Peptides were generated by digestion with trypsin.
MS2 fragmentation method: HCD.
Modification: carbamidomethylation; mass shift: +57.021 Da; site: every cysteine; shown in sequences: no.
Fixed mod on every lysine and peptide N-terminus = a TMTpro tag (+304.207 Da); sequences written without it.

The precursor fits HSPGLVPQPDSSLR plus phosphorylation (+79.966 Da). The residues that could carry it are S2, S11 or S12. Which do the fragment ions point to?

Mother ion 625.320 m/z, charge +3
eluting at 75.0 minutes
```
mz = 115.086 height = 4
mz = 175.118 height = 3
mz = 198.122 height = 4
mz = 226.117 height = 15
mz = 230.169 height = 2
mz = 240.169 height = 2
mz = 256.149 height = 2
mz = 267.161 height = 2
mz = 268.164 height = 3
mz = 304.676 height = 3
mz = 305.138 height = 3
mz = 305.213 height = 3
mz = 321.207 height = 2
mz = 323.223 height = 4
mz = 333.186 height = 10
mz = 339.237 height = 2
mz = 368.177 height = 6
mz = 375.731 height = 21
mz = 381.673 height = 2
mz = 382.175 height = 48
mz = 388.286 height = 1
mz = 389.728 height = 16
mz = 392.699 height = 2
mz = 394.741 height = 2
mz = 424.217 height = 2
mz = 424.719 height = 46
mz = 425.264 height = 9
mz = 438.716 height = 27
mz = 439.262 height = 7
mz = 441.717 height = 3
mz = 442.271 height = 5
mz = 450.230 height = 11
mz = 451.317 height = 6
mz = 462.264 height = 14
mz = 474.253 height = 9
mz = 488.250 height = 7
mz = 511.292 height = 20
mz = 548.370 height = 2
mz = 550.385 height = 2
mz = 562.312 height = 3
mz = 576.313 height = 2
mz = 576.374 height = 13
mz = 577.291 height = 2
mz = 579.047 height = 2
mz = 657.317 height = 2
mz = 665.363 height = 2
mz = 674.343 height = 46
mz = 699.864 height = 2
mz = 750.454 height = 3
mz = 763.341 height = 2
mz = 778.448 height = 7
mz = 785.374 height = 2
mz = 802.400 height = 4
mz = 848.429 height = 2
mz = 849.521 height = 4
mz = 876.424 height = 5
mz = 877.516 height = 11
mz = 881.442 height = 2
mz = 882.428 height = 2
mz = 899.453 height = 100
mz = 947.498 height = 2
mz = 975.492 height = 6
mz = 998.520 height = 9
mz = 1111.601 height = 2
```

So it is S2: HS[+79.9663]PGLVPQPDSSLR. Modification at S2 explains b(4)^2 at 382.175, y(6) at 674.343 and y(8) at 899.453; modification at S11 does not. b(4)^2 at 382.175, y(6) at 674.343 and y(8) at 899.453 will fit S2 but will not fit S12.

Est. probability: 0.99
Matched peaks: 175.12 [y(1)]; 462.26 [y(4)]; 577.29 [y(5)]; 674.34 [y(6)]; 802.40 [y(7)]; 899.45 [y(8)]; 450.23 [y(8)^2]; 998.52 [y(9)]; 1111.60 [y(10)]; 442.27 [b(1)]; 305.14 [b(2)^2]; 763.34 [b(4)]; 382.18 [b(4)^2]; 876.42 [b(5)]; 438.72 [b(5)^2]; 975.49 [b(6)]; 488.25 [b(6)^2]; 657.32 [y(6)-NH3]; 785.37 [y(7)-NH3]; 392.70 [y(7)-H2O^2]; 881.44 [y(8)-H2O]; 882.43 [y(8)-NH3]; 441.72 [y(8)-NH3^2]; 511.29 [b(2)-H3PO4]; 256.15 [b(2)-H3PO4^2]; 304.68 [b(3)-H3PO4^2]; 665.36 [b(4)-H3PO4]; 333.19 [b(4)-H3PO4^2]; 778.45 [b(5)-H3PO4]; 389.73 [b(5)-H3PO4^2]; 877.52 [b(6)-H3PO4]; 439.26 [b(6)-H3PO4^2]; 848.43 [a(5)]; 947.50 [a(6)]; 198.12 [int(PQ-CO)]; 226.12 [int(PQ)]; 268.16 [int(PGL)]; 305.21 [whole tag]